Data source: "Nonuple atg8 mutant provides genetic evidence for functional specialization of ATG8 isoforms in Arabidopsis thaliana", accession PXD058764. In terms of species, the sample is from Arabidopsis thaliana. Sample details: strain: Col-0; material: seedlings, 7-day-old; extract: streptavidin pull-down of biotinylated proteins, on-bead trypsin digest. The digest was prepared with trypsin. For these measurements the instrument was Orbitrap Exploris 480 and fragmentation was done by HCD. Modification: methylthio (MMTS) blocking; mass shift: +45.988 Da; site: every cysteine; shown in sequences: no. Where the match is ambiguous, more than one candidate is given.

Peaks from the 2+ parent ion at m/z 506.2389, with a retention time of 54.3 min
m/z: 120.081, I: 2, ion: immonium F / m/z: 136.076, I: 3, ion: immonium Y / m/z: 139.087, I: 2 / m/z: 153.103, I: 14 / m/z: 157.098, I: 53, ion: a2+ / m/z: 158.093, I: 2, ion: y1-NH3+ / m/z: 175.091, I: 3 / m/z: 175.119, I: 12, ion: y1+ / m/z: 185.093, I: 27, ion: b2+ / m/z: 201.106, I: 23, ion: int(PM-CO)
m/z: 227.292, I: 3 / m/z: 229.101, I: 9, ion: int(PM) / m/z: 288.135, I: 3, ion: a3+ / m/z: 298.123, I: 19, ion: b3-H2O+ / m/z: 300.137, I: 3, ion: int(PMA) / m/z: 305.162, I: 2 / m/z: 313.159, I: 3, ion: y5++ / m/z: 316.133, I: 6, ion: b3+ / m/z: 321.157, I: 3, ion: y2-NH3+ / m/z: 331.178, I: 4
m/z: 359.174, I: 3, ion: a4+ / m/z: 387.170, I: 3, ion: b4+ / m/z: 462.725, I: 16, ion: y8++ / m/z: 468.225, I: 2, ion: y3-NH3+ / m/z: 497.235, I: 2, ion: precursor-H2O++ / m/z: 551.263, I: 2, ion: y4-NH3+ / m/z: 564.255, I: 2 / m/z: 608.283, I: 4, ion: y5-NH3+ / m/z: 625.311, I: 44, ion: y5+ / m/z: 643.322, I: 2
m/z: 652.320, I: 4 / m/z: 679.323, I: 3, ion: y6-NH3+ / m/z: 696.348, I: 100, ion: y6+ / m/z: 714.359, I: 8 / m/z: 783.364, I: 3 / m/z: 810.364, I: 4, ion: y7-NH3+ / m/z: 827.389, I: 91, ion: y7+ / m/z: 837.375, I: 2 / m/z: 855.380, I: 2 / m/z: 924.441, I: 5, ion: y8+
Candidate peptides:
1. SPMAGT[Dehydrated]FYR 90%
Calculated mass: 1010.4644 Da | Explained intensity: 90% | Bonds covered: 5 of 8 | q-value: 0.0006 | Observed mass: 1010.463 Da